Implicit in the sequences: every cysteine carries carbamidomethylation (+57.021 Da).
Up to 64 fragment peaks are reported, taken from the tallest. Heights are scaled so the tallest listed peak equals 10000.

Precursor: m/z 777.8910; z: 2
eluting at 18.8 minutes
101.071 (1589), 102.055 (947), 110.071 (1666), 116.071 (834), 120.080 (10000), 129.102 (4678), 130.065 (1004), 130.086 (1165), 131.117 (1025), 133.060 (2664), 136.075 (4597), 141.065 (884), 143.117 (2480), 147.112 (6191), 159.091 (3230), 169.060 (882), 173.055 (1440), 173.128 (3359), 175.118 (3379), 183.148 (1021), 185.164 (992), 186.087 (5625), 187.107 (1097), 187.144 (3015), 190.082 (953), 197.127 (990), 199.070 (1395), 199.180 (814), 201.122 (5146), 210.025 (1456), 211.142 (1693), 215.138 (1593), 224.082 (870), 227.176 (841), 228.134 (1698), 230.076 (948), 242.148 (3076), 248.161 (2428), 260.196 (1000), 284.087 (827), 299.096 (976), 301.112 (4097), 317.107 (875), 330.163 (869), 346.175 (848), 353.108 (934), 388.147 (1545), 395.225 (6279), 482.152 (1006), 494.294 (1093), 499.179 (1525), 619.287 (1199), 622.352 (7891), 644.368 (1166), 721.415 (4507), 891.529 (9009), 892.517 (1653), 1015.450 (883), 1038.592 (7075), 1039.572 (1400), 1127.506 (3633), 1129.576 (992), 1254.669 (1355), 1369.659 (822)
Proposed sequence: ANDSEFGLVGAVFTK
Chance of being right: 99%
Chemical formula: C70H107N17O23
Precursor mass error: -3.3 ppm
Cleavages seen: 11 of 14
Protein: Aldehyde dehydrogenase (DDB_G0288521, Q54IU0)
Species: Dictyostelium discoideum
Order taken from the database: A1-N2, G7-L8, G10-A11
Ions assigned: 102.055 imm. E | 120.080 imm. F | 129.102 y1-H2O | 130.086 y1-NH3 | 147.112 y1 | 169.060 b2-NH3 | 186.087 b2 | 228.134 internal-VGA | 230.076 internal-ND | 248.161 y2 | 284.087 b3-NH3 | 299.096 internal-NDS-H2O | 301.112 b3 | 317.107 internal-NDS | 388.147 b4 | 395.225 y3 | 494.294 y4 | 499.179 b5-H2O | 622.352 y6 | 721.415 y7 | 891.529 y9 | 1038.592 y10 | 1254.669 y12

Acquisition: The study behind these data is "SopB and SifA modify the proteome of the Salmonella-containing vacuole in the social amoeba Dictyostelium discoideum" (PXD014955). Organisms in this study: Dictyostelium discoideum and Salmonella enterica subsp. enterica serovar Typhimurium str. 14028S. Experimental condition: fraction: gel slice 5. Proteins were subjected to digestion with trypsin. For these measurements the instrument was Q Exactive and fragmentation was done by HCD.